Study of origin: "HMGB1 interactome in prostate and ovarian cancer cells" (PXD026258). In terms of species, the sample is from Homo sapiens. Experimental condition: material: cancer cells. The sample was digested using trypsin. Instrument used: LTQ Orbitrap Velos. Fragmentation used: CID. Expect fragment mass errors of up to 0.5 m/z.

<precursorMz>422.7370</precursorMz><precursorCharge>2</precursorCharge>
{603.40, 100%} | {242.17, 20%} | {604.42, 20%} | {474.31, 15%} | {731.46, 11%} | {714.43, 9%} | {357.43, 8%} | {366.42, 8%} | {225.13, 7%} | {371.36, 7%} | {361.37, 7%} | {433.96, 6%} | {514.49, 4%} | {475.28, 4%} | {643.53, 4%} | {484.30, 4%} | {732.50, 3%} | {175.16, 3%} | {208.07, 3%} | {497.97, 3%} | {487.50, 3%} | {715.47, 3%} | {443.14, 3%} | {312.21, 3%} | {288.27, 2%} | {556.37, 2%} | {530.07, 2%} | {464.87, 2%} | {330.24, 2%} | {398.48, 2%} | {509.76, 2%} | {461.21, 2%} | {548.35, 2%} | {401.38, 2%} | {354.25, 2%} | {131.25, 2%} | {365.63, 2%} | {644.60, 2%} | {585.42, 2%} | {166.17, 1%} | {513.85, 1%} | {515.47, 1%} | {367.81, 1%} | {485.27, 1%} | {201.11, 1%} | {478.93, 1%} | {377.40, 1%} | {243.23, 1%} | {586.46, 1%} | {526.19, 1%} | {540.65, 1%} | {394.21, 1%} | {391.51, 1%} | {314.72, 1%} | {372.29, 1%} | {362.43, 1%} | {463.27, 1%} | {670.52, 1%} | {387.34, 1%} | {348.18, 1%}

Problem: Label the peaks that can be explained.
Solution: 175.16 -> y1+, 361.37 -> y2+, 474.31 -> y3+, 603.40 -> y4+, 242.17 -> b3+, 371.36 -> b4+, 484.30 -> b5+, 225.13 -> b3-NH3+, 362.43 -> y2+ iso1, 372.29 -> b4+ iso1, 475.28 -> y3+ iso1, 485.27 -> b5+ iso1, 604.42 -> y4+ iso1

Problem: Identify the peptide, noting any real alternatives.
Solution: GALEIWR (0.95)

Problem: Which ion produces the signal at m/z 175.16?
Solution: Peak m/z 175.16 -> y1+: the last residue (R), charge 1+.

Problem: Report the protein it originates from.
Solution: LIM domain only protein 7 (LMO7, Q8WWI1), residues 28 to 34; number of other genes with the same peptide: 1.

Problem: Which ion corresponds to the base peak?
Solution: The peak at m/z 603.40 is y4+: the last 4 residues (EIWR), charge 1+.